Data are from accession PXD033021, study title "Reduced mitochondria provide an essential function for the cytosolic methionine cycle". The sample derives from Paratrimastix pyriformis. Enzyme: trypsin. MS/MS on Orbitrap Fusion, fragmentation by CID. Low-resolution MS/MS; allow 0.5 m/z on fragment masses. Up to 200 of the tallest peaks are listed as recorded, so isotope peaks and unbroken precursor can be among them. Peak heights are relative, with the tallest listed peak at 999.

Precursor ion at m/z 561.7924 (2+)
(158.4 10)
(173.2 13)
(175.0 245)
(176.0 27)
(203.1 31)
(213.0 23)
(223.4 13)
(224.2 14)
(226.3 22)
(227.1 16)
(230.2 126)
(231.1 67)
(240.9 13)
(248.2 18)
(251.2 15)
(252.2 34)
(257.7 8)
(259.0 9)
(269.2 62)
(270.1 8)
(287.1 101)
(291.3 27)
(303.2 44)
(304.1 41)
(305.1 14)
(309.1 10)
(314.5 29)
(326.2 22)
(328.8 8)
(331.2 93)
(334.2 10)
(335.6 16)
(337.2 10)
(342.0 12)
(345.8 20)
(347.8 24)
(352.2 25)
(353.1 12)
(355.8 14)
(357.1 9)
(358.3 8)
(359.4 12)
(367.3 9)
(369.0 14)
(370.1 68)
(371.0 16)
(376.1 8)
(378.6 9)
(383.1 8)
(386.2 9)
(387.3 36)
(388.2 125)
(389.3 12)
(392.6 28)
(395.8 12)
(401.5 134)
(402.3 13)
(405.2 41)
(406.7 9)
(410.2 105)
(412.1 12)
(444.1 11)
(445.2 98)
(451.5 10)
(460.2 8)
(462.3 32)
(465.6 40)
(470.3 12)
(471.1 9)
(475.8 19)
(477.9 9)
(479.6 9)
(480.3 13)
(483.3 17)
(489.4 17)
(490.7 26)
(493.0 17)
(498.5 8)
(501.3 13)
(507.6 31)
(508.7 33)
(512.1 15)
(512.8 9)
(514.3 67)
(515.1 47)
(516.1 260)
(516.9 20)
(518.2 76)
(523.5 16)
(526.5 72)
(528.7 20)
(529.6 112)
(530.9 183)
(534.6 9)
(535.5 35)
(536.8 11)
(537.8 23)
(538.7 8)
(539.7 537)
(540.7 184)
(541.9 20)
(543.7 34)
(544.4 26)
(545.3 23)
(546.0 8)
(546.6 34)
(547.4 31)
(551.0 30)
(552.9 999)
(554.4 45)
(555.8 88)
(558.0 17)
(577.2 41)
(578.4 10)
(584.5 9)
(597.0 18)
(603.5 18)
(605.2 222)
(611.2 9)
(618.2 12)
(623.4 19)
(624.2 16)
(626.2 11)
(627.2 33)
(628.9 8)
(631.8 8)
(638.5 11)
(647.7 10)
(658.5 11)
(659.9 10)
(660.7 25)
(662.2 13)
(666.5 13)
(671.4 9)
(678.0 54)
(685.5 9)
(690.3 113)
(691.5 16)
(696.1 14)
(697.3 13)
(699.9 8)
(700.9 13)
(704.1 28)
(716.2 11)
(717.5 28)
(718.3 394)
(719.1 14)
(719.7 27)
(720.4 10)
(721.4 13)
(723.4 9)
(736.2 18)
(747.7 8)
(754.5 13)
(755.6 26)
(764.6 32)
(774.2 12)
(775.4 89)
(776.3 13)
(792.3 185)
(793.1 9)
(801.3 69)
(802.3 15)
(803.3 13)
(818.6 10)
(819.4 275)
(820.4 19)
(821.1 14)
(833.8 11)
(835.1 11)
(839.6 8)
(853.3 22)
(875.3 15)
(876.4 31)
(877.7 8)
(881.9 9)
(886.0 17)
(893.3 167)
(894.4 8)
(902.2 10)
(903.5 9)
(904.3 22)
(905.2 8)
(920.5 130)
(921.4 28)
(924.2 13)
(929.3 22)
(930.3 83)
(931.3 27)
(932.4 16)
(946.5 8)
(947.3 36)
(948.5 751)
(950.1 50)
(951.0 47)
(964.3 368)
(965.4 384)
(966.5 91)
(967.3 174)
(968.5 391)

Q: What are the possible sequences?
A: [TMT6plex]-TNC[Carbamidomethyl]ITER
Estimated confidence: near certain, 99%

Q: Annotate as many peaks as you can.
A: 175.0 y1 | 287.1 y2-NH3 | 303.2 a1 | 304.1 y2 | 331.2 b1 | 405.2 y3 | 445.2 b2 | 518.2 y4 | 552.9 parent-H2O++ | 577.2 a3 | 605.2 b3 | 718.3 b4 | 719.1 b4 M+1 | 775.4 y6-NH3 | 776.3 y6-NH3 M+1 | 792.3 y6 | 793.1 y6 M+1 | 801.3 b5-H2O | 819.4 b5 | 820.4 b5 M+1 | 948.5 b6

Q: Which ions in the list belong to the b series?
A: b1, b2, b3, b4, b5 and b6.